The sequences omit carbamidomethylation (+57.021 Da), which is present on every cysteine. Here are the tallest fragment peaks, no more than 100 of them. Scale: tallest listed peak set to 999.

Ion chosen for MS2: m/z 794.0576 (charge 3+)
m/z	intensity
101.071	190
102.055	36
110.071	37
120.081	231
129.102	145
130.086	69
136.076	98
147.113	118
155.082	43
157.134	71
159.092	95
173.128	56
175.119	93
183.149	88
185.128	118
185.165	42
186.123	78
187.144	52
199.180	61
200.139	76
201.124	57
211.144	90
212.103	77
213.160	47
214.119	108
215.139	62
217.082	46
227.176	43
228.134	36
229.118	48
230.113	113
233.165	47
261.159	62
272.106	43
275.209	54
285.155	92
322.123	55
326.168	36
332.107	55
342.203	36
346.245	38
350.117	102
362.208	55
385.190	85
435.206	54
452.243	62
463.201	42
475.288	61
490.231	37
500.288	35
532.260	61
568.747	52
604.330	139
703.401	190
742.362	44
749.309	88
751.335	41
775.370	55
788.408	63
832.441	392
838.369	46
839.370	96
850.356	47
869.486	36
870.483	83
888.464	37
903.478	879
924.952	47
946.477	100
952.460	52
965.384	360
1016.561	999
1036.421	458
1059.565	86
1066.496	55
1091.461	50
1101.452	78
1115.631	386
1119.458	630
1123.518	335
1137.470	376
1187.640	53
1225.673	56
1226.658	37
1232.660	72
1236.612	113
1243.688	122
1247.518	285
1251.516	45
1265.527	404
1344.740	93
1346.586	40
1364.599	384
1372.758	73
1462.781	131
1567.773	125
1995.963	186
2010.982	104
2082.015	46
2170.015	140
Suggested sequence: no peptide assigned
Precursor neutral mass: 2379.151 Da

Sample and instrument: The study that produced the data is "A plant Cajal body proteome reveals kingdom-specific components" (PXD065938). This sample is of Nicotiana benthamiana origin. Peptides were produced with trypsin as the protease. Fragment peaks have been charge-reduced to 1+ wherever their charge could be determined.